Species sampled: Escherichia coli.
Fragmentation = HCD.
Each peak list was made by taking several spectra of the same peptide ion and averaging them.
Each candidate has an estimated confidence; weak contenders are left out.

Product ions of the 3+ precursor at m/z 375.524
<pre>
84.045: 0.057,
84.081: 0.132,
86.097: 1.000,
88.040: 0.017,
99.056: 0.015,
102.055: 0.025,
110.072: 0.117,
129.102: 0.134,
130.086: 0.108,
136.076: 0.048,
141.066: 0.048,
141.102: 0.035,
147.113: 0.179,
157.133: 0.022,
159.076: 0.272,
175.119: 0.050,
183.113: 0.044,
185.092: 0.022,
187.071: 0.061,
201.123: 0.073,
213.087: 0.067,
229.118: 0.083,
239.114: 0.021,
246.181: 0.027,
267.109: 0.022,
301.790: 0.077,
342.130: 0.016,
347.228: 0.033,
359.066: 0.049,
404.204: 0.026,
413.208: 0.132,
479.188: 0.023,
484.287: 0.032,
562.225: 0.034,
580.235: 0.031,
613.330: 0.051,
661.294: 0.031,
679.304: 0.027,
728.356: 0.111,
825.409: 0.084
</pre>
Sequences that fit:
1. IDAPDEHTVK (99%)
PTMs: none | Elemental formula: C48H77N13O18 | Calculated monoisotopic mass: 1123.5510 Da | Cleavages seen: 8 of 9 | From protein: Probable D,D-dipeptide-binding periplasmic protein DdpA (ddpA, P76128) | Protein positions: 140-149
Peak annotations: 84.045 is imm(E-H2O) | 84.081 is imm(K-NH3) | 86.097 is imm(L/I) | 88.040 is imm(D) | 102.055 is imm(E) | 110.072 is imm(H) | 129.102 is y1-H2O | 130.086 is y1-NH3 | 147.113 is y1 | 159.076 is int. DA-CO | 185.092 is int. PD-CO | 187.071 is int. DA | 201.123 is a2 | 213.087 is int. PD | 229.118 is b2 | 239.114 is int. HT | 246.181 is y2 | 267.109 is int. EH | 342.130 is int. PDE | 347.228 is y3 | 404.204 is y7-H2O 2+ | 413.208 is y7 2+ | 479.188 is int. PDEH | 484.287 is y4 | 580.235 is int. PDEHT | 613.330 is y5 | 679.304 is int. PDEHTV | 728.356 is y6 | 825.409 is y7